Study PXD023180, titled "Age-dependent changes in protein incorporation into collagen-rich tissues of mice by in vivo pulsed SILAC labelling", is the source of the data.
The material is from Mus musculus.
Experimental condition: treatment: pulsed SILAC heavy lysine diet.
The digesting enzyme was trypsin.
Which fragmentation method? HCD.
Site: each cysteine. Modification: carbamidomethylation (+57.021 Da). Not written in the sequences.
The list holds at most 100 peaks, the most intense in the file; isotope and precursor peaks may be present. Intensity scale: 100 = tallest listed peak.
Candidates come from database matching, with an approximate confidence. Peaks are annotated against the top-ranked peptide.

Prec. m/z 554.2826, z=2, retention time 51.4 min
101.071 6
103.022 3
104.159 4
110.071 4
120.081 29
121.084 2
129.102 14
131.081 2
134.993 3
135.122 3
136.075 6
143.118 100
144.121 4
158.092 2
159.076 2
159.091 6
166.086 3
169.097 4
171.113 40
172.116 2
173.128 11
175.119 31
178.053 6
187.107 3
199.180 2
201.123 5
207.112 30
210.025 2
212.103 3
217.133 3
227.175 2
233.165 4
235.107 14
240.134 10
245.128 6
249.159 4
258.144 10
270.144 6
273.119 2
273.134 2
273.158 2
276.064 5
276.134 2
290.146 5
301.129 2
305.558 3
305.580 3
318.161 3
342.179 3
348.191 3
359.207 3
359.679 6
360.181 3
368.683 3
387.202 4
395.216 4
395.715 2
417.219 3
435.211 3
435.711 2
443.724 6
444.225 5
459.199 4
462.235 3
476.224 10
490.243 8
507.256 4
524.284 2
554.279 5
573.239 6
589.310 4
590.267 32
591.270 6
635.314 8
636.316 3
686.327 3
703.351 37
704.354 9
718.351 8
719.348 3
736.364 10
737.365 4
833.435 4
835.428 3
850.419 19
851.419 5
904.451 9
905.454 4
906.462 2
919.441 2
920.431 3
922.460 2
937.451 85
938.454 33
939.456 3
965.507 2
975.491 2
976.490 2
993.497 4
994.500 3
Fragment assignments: 175.119: y1 +R; 290.146: y2 +D; 476.224: y3 +W; 590.267: y4 +N; 703.351: y5 +L; 850.419: y6 +F; 937.451: y7 +S; 171.113: b2 +AV; 258.144: b3 +S; 158.092: y1-NH3; 273.119: y2-NH3; 459.199: y3-NH3; 573.239: y4-NH3; 686.327: y5-NH3; 919.441: y7-H2O; 920.431: y7-NH3; 240.134: b3-H2O; 387.202: b4-H2O; 143.118: a2; 554.279: p^2; 169.097: internal VS-H2O; 187.107: internal VS; 207.112: internal SF-CO; 235.107: internal SF; 273.134: internal NW-CO; 301.129: internal NW; 348.191: internal SFL; 462.235: internal SFLN; 120.081: imm F; 159.091: imm W; 121.084: imm F M+1; 144.121: a2 M+1; 172.116: b2 M+1; 591.270: y4 M+1; 704.354: y5 M+1; 851.419: y6 M+1; 938.454: y7 M+1; 939.456: y7 M+2
Candidate: AVSFLNWDR
How sure: 0.99
Runners-up: none in contention
PTMs: none | Formula: C51H74N14O14 | Monoisotopic mass: 1106.5509 Da | Matched intensity: 69% | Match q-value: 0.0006 | Precursor neutral mass: 1106.551 Da | Stretches of unproven order: A1-V2